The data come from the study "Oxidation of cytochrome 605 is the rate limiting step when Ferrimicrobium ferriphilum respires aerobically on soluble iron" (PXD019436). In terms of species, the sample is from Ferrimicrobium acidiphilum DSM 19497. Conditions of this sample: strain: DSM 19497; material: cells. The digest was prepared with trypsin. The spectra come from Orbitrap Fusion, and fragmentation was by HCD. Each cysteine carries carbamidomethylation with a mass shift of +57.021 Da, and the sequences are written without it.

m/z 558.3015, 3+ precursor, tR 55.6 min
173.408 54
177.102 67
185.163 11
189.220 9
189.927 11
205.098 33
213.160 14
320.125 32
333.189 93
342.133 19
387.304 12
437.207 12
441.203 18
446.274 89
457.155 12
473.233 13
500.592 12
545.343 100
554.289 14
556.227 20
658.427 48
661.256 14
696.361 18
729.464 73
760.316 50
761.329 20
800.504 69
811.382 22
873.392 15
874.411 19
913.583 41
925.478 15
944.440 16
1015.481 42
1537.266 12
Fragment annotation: 333.189 (y3 +GTR) | 446.274 (y4 +L) | 545.343 (y5 +V) | 658.427 (y6 +I) | 729.464 (y7 +A) | 800.504 (y8 +A) | 913.583 (y9 +I) | 205.098 (b2 +GF) | 320.125 (b3 +D) | 760.316 (b7) | 944.440 (b9 +IA) | 1015.481 (b10 +A) | 177.102 (a2) | 213.160 (internal VI) | 342.133 (internal PDE) | 441.203 (internal PDEV) | 457.155 (internal DPDE)
Potential peptides:
1) GFDPDEVIAAIVLGTR 99%
Formula: C75H121N19O24; Calculated mass: 1671.8832 Da; Error: -0.3 ppm; Explained intensity: 73%; Observed mass: 1671.883 Da; Order not fixed by the main ion series: G1-F2, P4-V7, G14-R16